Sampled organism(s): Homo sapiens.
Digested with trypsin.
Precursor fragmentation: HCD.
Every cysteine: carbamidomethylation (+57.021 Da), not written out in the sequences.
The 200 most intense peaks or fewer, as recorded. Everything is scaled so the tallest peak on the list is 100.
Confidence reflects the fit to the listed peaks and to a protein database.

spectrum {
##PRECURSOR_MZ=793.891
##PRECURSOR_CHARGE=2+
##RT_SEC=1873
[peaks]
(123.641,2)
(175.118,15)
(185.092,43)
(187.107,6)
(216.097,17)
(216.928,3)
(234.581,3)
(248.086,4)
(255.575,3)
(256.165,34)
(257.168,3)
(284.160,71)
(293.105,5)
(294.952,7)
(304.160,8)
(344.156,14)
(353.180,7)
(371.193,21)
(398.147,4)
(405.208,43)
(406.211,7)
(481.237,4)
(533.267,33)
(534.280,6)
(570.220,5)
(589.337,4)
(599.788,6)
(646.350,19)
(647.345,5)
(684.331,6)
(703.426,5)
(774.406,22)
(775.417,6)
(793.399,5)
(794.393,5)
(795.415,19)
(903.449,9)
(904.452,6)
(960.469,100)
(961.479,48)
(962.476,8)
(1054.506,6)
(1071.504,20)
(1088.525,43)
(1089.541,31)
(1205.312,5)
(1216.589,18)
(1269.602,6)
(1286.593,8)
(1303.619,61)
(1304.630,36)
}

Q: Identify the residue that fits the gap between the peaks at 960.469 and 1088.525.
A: The peaks are 128.056 apart, matching glutamine (Q) with residue mass 128.059.

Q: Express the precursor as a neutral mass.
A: The expression (m/z − 1.00728) × 2 evaluates to 1585.767 Da.

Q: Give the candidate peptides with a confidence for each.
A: [+42.0106]-AAVSQQGEQLQTER, probability 0.99

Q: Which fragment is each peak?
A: y1 = 175.12 | b2 = 185.09 | int. VS = 187.11 | int. SQ = 216.10 | a3 = 256.17 | a3 isotope = 257.17 | b3 = 284.16 | y2 = 304.16 | int. SQQ = 344.16 | b4-H2O = 353.18 | b4 = 371.19 | y3 = 405.21 | y3 isotope = 406.21 | b5-H2O = 481.24 | y4 = 533.27 | y10-H2O++ = 599.79 | y5 = 646.35 | b7 = 684.33 | y6 = 774.41 | y6 isotope = 775.42 | y7 = 903.45 | y7 isotope = 904.45 | y8 = 960.47 | y8 isotope = 961.48 | y8 2nd isotope = 962.48 | b10 = 1054.51 | y9-NH3 = 1071.50 | y9 = 1088.53 | y10 = 1216.59 | y11-NH3 = 1286.59 | y11 = 1303.62 | y11 isotope = 1304.63